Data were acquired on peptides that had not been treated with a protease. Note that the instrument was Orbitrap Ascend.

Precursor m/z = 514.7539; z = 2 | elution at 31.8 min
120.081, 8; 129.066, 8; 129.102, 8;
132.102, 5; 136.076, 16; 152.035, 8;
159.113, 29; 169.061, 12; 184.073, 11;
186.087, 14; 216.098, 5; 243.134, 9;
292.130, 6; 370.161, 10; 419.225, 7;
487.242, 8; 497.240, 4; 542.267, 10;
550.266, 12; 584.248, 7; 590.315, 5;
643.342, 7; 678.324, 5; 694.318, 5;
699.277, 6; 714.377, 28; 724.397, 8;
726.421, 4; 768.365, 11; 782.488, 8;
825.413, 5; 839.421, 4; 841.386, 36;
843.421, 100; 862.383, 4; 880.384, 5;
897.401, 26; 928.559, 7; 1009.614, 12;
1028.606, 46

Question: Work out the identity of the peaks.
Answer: 132.102 = y1, 169.061 = b2-NH3, 186.087 = b2, 243.134 = y2-H2O, 487.242 = y4, 542.267 = b5, 643.342 = y5, 714.377 = y6, 768.365 = b7, 825.413 = y7-H2O, 843.421 = y7, 880.384 = b8-NH3, 897.401 = b8

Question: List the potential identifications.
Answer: {"GQEARPEEI": 0.99}